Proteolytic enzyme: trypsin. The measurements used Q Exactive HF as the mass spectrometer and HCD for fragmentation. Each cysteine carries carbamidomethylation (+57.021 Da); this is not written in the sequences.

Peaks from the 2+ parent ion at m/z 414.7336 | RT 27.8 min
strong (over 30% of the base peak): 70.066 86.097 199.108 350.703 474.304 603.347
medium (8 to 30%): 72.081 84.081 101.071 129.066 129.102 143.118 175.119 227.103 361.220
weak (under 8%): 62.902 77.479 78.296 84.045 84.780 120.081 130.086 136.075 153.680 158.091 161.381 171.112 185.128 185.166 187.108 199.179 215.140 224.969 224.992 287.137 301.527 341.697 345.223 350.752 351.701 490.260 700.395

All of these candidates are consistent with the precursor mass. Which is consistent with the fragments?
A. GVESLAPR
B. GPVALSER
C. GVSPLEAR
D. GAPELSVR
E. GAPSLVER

GAPELSVR, listed as D. The counts of b and y ions that match are 1 for A, 1 for B, 1 for C, 7 for D and 5 for E.

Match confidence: very strong, 99%
Labelled peaks: 70.066 = imm(P); 350.703 = y6^2+; 474.304 = y4; 86.097 = imm(L/I); 603.347 = y5; 199.108 = internal-PE-CO; 227.103 = internal-PE; 175.119 = y1; 361.220 = y3; 101.071 = a2; 72.081 = imm(V); 129.066 = b2; 187.108 = internal-SV; 700.395 = y6; 84.045 = imm(E-H2O); 341.697 = y6-H2O^2+; 158.091 = y1-NH3